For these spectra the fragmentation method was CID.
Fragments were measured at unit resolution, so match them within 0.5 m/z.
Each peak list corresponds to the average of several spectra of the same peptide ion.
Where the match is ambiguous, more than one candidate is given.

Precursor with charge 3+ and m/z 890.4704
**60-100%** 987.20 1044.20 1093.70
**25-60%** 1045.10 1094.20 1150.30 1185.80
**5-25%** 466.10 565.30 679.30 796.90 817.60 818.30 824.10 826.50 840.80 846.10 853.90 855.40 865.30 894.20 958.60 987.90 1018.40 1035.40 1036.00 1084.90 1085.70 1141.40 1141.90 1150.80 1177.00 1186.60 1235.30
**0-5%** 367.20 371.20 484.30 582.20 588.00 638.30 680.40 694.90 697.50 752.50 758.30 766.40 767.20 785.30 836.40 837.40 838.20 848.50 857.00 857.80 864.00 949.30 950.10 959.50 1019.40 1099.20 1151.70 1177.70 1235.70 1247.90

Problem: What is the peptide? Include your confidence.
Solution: {"VTVAIVNGEPWDLTRPLEASC(+57.02)TLK": "almost certain"}

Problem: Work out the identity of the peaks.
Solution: y6 (679.30), y9 (1018.40), y12++ (694.90), y13++ (752.50), y15++ (894.20), y16++ (958.60), y17++ (987.20), y18++ (1044.20), y19++ (1093.70), y20++ (1150.30), y21++ (1185.80), y22++ (1235.30), y22+++ (824.10), b4 (371.20), b5 (484.30), b7 (697.50), b15++ (826.50), y18-H2O++ or y18-NH3++ (1035.40), y19-H2O++ or y19-NH3++ (1084.90), y9 isotope (1019.40)